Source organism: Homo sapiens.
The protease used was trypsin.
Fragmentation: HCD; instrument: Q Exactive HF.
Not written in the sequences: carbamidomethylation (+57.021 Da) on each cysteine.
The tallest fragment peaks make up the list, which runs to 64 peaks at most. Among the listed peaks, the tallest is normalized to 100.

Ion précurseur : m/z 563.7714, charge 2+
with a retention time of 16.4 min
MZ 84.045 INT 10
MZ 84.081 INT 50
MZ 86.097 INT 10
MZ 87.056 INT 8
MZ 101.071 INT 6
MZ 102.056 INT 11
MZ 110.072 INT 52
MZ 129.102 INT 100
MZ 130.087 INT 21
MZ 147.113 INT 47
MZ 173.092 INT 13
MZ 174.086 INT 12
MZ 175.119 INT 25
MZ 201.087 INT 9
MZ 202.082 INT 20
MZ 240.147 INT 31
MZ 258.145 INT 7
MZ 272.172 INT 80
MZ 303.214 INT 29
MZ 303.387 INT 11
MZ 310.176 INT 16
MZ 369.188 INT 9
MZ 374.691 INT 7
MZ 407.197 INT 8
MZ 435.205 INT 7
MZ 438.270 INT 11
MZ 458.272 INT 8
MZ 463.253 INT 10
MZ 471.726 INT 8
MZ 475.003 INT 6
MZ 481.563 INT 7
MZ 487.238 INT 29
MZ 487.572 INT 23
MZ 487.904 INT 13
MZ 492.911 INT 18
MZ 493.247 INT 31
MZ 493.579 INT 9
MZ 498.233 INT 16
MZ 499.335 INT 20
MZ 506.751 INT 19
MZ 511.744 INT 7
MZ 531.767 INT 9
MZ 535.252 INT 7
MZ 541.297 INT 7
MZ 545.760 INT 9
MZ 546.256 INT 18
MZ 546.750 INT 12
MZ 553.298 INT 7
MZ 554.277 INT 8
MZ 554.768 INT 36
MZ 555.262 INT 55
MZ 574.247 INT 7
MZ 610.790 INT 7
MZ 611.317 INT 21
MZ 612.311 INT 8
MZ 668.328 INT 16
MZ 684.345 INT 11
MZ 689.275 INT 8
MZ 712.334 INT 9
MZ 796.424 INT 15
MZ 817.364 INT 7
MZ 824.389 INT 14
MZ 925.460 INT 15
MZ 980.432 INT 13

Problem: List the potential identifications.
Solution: NSEKDDKYK
ID confidence: 99%

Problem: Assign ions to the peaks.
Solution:
mz,ion
147.113,y1
310.176,y2
438.270,y3
553.298,y4
668.328,y5
796.424,y6
925.460,y7
506.751,y8²⁺
202.082,b2
574.247,b5
689.275,b6
817.364,b7
980.432,b8
129.102,y1-H2O
130.087,y1-NH3
498.233,y8-NH3²⁺
87.056,a1
174.086,a2
554.768,precursor-H2O²⁺
555.262,precursor-NH3²⁺
84.045,immonium E-H2O
84.081,immonium K-NH3
102.056,immonium E

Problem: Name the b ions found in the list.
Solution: b2, b5, b6, b7 and b8.

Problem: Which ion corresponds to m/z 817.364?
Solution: The peak at m/z 817.364 is the ion b7, which here means the first 7 residues (NSEKDDK), charge 1+.

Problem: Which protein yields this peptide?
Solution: Peptidyl-prolyl cis-trans isomerase G (PPIG, Q13427), residues 441 to 449.